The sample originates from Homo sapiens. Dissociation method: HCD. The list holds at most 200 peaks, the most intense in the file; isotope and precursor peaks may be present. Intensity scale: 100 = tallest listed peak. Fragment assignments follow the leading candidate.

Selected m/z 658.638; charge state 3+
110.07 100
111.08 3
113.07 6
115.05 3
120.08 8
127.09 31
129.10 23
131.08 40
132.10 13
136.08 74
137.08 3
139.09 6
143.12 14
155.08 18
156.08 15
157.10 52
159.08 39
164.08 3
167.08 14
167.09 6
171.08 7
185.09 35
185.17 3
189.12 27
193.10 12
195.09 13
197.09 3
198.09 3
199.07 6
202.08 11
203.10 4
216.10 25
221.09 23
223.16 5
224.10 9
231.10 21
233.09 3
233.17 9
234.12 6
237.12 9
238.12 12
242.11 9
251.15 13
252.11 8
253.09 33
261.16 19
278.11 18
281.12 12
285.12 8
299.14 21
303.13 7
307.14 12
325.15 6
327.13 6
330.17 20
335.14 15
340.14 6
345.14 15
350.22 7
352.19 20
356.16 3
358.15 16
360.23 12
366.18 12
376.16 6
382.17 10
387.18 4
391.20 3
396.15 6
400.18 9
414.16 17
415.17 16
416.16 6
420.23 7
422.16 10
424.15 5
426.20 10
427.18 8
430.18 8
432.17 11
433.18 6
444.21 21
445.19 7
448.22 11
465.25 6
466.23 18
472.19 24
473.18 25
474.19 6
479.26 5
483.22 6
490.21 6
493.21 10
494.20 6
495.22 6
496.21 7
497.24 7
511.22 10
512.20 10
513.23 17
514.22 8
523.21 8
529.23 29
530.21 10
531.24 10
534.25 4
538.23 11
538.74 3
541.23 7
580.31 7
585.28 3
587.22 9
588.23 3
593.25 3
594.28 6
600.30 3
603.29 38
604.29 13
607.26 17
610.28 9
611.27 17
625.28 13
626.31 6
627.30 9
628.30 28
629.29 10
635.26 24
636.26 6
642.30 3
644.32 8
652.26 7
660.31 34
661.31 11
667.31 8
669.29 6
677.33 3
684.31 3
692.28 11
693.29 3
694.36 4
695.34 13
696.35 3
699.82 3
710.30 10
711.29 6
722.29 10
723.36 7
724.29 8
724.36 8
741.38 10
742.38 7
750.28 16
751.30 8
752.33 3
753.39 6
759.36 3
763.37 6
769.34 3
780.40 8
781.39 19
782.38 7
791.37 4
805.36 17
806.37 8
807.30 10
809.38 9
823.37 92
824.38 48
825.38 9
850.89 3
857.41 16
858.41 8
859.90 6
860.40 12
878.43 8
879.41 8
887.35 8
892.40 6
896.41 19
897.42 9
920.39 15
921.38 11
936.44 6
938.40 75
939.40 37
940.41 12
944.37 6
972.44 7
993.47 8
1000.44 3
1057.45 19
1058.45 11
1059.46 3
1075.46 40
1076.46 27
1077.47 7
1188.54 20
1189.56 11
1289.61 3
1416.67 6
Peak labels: 132.10 is y1; 189.12 is y2; 352.19 is y3; 466.23 is y5; 603.29 is y6; 660.31 is y7; 823.37 is y8; 938.40 is y9; 1075.46 is y10; 538.23 is y10^2; 1188.54 is y11; 1416.67 is y13; 759.36 is y14^2; 859.90 is y16^2; 159.08 is b2; 391.20 is y4-H2O; 699.82 is y13-H2O^2; 850.89 is y16-H2O^2; 238.12 is b3-H2O; 325.15 is b4-H2O; 541.23 is b6-NH3; 669.29 is b7-H2O; 769.34 is b8-NH3; 131.08 is a2; 224.10 is int GPS-H2O; 242.11 is int GPS; 252.11 is int GHG; 278.11 is int GGY; 281.12 is int PSN-H2O; 285.12 is int SNT-H2O; 299.14 is int PSN; 303.13 is int SNT; 327.13 is int NTE-H2O; 330.17 is int TEV; 335.14 is int GGYG; 345.14 is int NTE; 350.22 is int VIH; 356.16 is int GPSN; 358.15 is int YGH; 366.18 is int IHN(deam); 400.18 is int PSNT; 415.17 is int YGHG; 432.17 is int SNTE; 444.21 is int NTEV; 465.25 is int VIHN(deam); 473.18 is int HN(deam)YG; 529.23 is int PSNTE; 628.30 is int PSNTEV; 110.07 is immonium H; 136.08 is immonium Y; 111.08 is immonium H M+1; 137.08 is immonium Y M+1; 474.19 is int HN(deam)YG M+1; 538.74 is y10^2 M+1; 604.29 is y6 M+1; 661.31 is y7 M+1; 824.38 is y8 M+1; 825.38 is y8 M+2; 860.40 is y16^2 M+1; 939.40 is y9 M+1; 940.41 is y9 M+2; 1076.46 is y10 M+1; 1077.47 is y10 M+2
Peptide: TGPSNTEVIHN(deam)YGHGGYGL - secure
PTMs: deamidation on N11 | Intensity explained: 47% | Residues the ladder does not order: T1-G2, S4-N5, E7-V8